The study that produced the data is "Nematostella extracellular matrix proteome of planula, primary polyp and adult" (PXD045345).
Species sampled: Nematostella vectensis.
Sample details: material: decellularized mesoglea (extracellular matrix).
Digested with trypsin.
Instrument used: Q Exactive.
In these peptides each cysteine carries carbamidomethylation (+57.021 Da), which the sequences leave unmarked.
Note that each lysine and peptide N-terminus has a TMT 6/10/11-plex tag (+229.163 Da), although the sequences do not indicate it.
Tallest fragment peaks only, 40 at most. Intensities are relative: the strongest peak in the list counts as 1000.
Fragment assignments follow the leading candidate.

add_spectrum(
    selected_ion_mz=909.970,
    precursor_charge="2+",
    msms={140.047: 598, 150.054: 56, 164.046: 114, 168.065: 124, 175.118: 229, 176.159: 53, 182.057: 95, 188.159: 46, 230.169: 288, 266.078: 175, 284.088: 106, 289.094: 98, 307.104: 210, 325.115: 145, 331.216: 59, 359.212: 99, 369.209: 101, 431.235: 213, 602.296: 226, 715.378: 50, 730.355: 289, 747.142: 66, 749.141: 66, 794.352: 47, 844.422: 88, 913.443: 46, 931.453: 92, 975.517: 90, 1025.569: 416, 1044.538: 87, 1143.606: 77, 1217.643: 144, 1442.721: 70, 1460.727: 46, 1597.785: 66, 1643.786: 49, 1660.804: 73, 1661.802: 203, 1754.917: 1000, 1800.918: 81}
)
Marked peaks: 1025.569 -> y10, 730.355 -> b6-CH4SO, 230.169 -> cleaved tag, 175.118 -> y1, 431.235 -> y4, 1442.721 -> y15, 794.352 -> b6
Rank 1: M(+15.99)GSASDPLAVVDNAAR, 90%
Formula: C72[13C]4H128N21[15N]O27S; Share of listed intensity explained: 25%; Cleavages seen: 4 of 15; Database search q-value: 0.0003; Observed mass: 1817.925 Da